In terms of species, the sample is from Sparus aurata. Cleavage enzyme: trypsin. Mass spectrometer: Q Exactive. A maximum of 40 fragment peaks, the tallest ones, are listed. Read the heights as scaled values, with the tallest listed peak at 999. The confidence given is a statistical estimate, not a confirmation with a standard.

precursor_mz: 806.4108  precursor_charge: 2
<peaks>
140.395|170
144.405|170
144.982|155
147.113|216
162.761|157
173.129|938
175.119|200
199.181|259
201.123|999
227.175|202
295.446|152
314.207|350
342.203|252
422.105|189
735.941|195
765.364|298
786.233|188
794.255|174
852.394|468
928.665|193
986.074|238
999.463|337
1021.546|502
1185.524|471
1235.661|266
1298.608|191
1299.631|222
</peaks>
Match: TVILDAFSSSSEEVK (confidence 0.99)
PTMs: none
Formula: C70H114N16O27
Monoisotopic mass: 1610.8039 Da
Matched intensity: 61%
Cleavages seen: 7 of 14
Species: Sparus aurata
Neutral mass: 1610.807 Da
Ions assigned: 147.113 y1 | 765.364 y7 | 852.394 y8 | 999.463 y9 | 1185.524 y11 | 1298.608 y12 | 201.123 b2 | 314.207 b3 | 173.129 a2 | 199.181 internal IL-28 | 227.175 internal IL | 342.203 internal ILD